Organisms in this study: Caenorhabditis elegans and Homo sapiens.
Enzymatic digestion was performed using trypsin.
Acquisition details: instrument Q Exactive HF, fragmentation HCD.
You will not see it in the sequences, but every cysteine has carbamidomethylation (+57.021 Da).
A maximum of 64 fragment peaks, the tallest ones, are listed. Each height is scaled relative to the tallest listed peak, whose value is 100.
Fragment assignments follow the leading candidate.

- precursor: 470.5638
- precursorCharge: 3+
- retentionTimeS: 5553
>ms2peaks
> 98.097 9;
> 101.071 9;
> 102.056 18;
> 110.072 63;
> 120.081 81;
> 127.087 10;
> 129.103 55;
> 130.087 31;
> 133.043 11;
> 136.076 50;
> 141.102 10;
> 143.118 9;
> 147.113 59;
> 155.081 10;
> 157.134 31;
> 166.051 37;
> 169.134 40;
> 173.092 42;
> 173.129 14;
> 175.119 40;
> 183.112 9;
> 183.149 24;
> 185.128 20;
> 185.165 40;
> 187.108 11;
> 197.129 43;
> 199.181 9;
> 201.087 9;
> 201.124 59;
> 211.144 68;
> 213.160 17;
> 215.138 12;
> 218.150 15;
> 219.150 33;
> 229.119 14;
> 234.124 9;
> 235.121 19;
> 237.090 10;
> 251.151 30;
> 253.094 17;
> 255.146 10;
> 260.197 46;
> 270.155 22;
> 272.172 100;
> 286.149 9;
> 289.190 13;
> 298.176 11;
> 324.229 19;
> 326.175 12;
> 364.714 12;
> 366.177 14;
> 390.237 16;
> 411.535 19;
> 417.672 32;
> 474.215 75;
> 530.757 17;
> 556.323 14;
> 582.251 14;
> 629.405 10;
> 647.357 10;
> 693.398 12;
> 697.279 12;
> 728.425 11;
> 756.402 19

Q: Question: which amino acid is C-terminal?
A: It is methionine (M).

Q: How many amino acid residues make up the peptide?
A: Residues: 12.

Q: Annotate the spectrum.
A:
- y1 +M[+15.9949], 166.051
- y2 +A, 237.090
- b2 +IH, 251.151
- b3 +D, 366.177
- b5 +SE, 582.251
- b8++ +IHD, 474.215
- b9++ +L, 530.757
- y2-CH4SO, 173.092
- immonium E, 102.056
- immonium H, 110.072

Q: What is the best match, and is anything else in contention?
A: IHDSEIHDLLAM[+15.9949] (prob. 99%)

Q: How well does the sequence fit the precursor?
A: Error in ppm: +2.8 (calculated m/z 470.5625).